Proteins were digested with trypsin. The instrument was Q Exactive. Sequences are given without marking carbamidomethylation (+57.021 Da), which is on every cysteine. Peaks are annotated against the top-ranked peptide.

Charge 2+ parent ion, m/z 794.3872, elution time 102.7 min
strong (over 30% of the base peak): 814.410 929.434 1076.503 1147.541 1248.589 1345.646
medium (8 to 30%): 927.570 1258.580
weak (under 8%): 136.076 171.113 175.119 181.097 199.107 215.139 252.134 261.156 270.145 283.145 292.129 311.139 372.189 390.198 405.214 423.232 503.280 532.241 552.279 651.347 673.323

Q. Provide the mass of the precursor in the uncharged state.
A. In daltons, 1586.760, from (m/z − 1.00728) × 2.

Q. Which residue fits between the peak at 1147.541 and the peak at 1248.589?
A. Taking the difference yields 101.048, in agreement with threonine (T), residue mass 101.048.

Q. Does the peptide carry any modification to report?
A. No.

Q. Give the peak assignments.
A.
175.119: y1
423.232: y3
552.279: y4
651.347: y5
814.410: y6
929.434: y7
1076.503: y8
1147.541: y9
1248.589: y10
1345.646: y11
673.323: y11(2+)
215.139: a2
171.113: internal-PT-28
181.097: internal-PT-18
199.107: internal-PT
252.134: internal-PTA-18
270.145: internal-PTA
532.241: internal-PTAFD
136.076: immonium Y

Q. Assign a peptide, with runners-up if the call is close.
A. ELPTAFDYVEFTR [firm, 99%]

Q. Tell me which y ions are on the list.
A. y1, y3, y4, y5, y6, y7, y8, y9, y10 and y11.

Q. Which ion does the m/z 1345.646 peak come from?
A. The signal at m/z 1345.646 corresponds to y11, namely the last 11 residues (PTAFDYVEFTR), charge 1+.

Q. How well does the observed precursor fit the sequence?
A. Calculated m/z 794.3881 implies an error of -1.1 ppm.

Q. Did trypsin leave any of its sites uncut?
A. No site was missed.